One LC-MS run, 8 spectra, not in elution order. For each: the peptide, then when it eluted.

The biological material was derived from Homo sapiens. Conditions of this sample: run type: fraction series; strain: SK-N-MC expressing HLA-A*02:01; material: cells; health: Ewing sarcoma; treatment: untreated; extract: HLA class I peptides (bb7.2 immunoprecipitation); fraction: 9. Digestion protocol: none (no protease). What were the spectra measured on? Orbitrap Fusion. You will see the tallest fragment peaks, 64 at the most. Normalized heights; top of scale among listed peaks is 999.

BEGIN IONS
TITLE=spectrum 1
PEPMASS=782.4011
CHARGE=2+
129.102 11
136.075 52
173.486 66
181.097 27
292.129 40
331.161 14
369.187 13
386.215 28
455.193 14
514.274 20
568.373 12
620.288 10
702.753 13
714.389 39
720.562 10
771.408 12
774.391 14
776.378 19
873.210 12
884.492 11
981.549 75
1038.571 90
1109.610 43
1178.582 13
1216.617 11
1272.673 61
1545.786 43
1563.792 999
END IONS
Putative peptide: YQYAGPGLSLGAPGGR
Certainty: high
Fragment assignments: 386.215 (y4) | 514.274 (y6) | 714.389 (y8) | 884.492 (y10) | 981.549 (y11) | 1038.571 (y12) | 1109.610 (y13) | 1272.673 (y14) | 292.129 (b2) | 455.193 (b3) | 1178.582 (b12) | 369.187 (y4-NH3) | 1563.792 (precursor) | 136.075 (immonium Y)
RT: 63.6 min

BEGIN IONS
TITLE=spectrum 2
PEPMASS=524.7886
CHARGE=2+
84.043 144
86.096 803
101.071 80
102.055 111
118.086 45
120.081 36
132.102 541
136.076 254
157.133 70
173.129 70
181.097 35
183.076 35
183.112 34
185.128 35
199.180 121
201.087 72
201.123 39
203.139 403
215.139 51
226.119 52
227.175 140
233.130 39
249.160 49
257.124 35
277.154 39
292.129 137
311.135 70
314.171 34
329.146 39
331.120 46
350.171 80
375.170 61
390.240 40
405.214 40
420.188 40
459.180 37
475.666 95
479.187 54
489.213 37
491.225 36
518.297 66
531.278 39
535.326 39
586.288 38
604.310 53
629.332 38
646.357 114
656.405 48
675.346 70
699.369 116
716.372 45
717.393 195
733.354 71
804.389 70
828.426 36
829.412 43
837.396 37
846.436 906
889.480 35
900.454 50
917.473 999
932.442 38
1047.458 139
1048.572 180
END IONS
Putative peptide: ILYQQAEAL
Certainty: high
Fragment assignments: 132.102 (y1) | 203.139 (y2) | 531.278 (y5) | 227.175 (b2) | 390.240 (b3) | 518.297 (b4) | 646.357 (b5) | 717.393 (b6) | 846.436 (b7) | 917.473 (b8) | 185.128 (y2-H2O) | 314.171 (y3-H2O) | 804.389 (y7-H2O) | 629.332 (b5-NH3) | 828.426 (b7-H2O) | 829.412 (b7-NH3) | 900.454 (b8-NH3) | 199.180 (a2) | 889.480 (a8) | 1048.572 (precursor) | 183.076 (int. AE-H2O) | 201.087 (int. AE) | 249.160 (int. LY-CO) | 257.124 (int. QQ) | 277.154 (int. LY) | 292.129 (int. YQ) | 311.135 (int. QAE-H2O) | 329.146 (int. QAE) | 405.214 (int. LYQ) | 420.188 (int. YQQ) | 491.225 (int. YQQA) | 86.096 (immonium L/I) | 101.071 (immonium Q) | 102.055 (immonium E) | 136.076 (immonium Y)
RT: 68.8 min

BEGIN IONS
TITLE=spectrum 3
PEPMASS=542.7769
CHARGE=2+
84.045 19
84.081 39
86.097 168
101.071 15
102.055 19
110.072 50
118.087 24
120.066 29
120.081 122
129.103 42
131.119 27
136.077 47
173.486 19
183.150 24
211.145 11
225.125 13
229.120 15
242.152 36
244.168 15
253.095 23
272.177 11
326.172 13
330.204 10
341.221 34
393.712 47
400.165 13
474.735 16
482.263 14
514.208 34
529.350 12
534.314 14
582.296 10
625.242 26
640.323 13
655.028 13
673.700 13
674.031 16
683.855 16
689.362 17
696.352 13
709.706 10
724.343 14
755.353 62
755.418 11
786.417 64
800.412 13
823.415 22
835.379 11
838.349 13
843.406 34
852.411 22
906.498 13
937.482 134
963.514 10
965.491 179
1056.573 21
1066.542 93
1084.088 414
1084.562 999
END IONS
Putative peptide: LQNFHDPLT
Certainty: high
Fragment assignments: 120.066 (y1) | 330.204 (y3) | 582.296 (y5) | 843.406 (y7) | 242.152 (b2) | 640.323 (b5) | 755.353 (b6) | 852.411 (b7) | 965.491 (b8) | 102.055 (y1-H2O) | 225.125 (b2-NH3) | 835.379 (b7-NH3) | 474.735 (b8-NH3++) | 326.172 (int. DPL) | 400.165 (int. FHD) | 514.208 (int. NFHD) | 84.045 (immonium Q-NH3) | 86.097 (immonium L/I) | 101.071 (immonium Q) | 110.072 (immonium H) | 120.081 (immonium F)
RT: 55.5 min

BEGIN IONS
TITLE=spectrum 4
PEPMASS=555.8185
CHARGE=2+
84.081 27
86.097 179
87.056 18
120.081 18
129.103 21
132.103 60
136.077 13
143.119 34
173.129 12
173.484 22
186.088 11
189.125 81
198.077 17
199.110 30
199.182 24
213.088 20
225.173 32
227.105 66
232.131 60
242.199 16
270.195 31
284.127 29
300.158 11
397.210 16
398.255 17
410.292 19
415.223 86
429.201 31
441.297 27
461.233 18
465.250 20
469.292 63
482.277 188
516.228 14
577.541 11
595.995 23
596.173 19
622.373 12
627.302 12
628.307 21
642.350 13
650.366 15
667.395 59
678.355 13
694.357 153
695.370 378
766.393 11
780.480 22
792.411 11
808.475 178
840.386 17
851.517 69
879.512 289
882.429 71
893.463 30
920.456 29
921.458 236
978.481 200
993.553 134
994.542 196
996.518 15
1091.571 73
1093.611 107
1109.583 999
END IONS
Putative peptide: RLQAPELANV
Certainty: high
Fragment assignments: 232.131 (y2) | 642.350 (y6) | 270.195 (b2) | 398.255 (b3) | 469.292 (b4) | 808.475 (b7) | 879.512 (b8) | 993.553 (b9) | 242.199 (a2) | 441.297 (a4) | 780.480 (a7) | 851.517 (a8) | 86.097 (immonium L/I) | 87.056 (immonium N)
Apparently also in the isolation window: RLPDPDPEGL/2 at m/z 554.79, with 132.103 (y1) | 189.125 (y2) | 415.223 (y4) | 482.277 (b4) | 627.302 (y6) | 694.357 (b6) | 920.456 (b8)
RT: 58.2 min

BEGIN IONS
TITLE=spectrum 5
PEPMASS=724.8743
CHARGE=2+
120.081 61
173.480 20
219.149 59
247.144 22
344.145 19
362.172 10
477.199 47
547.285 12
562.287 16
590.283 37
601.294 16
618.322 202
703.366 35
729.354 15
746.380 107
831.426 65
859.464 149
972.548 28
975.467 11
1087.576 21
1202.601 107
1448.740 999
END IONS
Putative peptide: FVDDIIQPSSTRA
Certainty: high
Fragment assignments: 618.322 (y6) | 746.380 (y7) | 859.464 (y8) | 972.548 (y9) | 1087.576 (y10) | 1202.601 (y11) | 247.144 (b2) | 362.172 (b3) | 477.199 (b4) | 590.283 (b5) | 703.366 (b6) | 831.426 (b7) | 601.294 (y6-NH3) | 729.354 (y7-NH3) | 219.149 (a2) | 562.287 (a5) | 1448.740 (precursor) | 344.145 (int. DDI) | 120.081 (immonium F)
RT: 59.3 min

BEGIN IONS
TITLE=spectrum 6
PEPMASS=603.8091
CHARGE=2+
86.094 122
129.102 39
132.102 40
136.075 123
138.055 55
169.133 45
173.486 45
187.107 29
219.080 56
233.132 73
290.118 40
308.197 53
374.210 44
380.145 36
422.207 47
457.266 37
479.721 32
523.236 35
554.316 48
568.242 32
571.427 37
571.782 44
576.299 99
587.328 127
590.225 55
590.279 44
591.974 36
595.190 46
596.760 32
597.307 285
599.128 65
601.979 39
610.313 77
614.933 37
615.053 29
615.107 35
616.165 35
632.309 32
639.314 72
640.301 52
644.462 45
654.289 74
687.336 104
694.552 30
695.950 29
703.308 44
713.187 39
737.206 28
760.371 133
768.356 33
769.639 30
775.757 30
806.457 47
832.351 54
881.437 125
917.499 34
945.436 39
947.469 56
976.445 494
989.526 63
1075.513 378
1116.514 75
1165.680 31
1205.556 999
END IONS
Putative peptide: AM[Oxidation]APPIYTDVL
Certainty: high
Fragment assignments: 132.102 (y1) | 610.313 (y5) | 917.499 (y8) | 219.080 (b2) | 290.118 (b3) | 597.307 (b6) | 760.371 (b7) | 976.445 (b9) | 1075.513 (b10) | 308.197 (int. PPI) | 374.210 (int. PIY) | 380.145 (int. YTD) | 590.279 (int. PIYTD) | 687.336 (int. PPIYTD) | 86.094 (immonium L/I) | 136.075 (immonium Y)
RT: 86.5 min

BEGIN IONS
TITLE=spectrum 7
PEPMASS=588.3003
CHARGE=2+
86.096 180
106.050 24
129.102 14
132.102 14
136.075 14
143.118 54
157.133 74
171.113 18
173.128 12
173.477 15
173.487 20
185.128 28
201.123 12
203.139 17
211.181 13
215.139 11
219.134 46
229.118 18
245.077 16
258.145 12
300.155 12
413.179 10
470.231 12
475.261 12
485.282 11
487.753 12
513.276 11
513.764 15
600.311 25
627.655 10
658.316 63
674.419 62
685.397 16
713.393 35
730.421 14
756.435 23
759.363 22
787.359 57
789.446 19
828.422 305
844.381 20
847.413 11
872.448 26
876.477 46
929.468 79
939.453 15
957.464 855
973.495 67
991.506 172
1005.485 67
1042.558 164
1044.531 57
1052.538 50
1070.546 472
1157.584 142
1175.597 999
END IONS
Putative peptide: GLSARDLDELS
Certainty: high
Fragment assignments: 106.050 (y1) | 219.134 (y2) | 847.413 (y7) | 1005.485 (y9) | 171.113 (b2) | 258.145 (b3) | 485.282 (b5) | 600.311 (b6) | 713.393 (b7) | 828.422 (b8) | 957.464 (b9) | 1070.546 (b10) | 201.123 (y2-H2O) | 939.453 (b9-H2O) | 470.231 (b9-H2O++) | 1052.538 (b10-H2O) | 143.118 (a2) | 685.397 (a7) | 929.468 (a9) | 1042.558 (a10) | 1175.597 (precursor) | 229.118 (int. DL) | 245.077 (int. DE) | 86.096 (immonium L/I)
RT: 59.1 min

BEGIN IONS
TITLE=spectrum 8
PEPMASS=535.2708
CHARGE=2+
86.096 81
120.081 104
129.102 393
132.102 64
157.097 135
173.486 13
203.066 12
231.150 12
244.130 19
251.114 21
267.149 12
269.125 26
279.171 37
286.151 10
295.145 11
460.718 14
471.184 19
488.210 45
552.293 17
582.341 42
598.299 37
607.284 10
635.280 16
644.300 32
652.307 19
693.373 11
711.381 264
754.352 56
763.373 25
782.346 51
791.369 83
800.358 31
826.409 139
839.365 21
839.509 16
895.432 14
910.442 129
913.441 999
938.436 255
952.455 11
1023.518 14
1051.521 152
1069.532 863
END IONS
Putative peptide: GVSDERFFL
Certainty: high
Fragment assignments: 132.102 (y1) | 279.171 (y2) | 582.341 (y4) | 711.381 (y5) | 826.409 (y6) | 913.441 (y7) | 157.097 (b2) | 244.130 (b3) | 644.300 (b6) | 791.369 (b7) | 938.436 (b8) | 693.373 (y5-H2O) | 895.432 (y7-H2O) | 460.718 (b8-H2O++) | 129.102 (a2) | 763.373 (a7) | 910.442 (a8) | 1069.532 (precursor) | 203.066 (int. SD) | 267.149 (int. FF-CO) | 286.151 (int. ER) | 295.145 (int. FF) | 488.210 (int. SDER) | 86.096 (immonium L/I) | 120.081 (immonium F)
RT: 75.6 min